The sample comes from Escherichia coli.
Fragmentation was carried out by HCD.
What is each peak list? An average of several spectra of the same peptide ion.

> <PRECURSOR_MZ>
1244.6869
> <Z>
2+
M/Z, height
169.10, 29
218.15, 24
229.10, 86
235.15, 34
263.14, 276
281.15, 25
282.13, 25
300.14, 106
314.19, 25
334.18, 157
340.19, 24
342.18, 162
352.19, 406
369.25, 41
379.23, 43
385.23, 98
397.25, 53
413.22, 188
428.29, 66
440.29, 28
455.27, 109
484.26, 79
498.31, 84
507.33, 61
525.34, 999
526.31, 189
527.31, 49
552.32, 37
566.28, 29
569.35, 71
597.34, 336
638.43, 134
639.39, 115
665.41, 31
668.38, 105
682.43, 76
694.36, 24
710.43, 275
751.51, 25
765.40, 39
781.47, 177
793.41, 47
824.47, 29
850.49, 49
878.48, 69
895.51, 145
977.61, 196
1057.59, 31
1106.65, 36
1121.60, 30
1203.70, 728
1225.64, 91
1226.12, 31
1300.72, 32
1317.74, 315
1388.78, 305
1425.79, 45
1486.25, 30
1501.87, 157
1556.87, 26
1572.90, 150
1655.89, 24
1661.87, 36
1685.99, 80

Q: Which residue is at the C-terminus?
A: K, lysine.

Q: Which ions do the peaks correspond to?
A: 218.15 [y2], 428.29 [y4], 525.34 [y5], 638.43 [y6], 751.51 [y7], 977.61 [y9], 1106.65 [y10], 1203.70 [y11], 1317.74 [y12], 1388.78 [y13], 1501.87 [y14], 1572.90 [y15], 1685.99 [y16], 1057.59 [y20++], 1300.72 [y12-NH3], 169.10 [int AP], 340.19 [int PEI], 369.25 [int LALA], 379.23 [int PPLA], 566.28 [int PEPEI]

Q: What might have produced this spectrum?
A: {"M[Oxidation]ARAPM[Oxidation]ILALANPEPEILPPLAK": 0.99}

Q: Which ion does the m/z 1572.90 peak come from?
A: For m/z 1572.90, the assignment is y15: the last 15 residues (ALANPEPEILPPLAK), charge 1+.

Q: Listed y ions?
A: y2, y4, y5, y6, y7, y9, y10, y11, y12, y13, y14, y15, y16 and y20.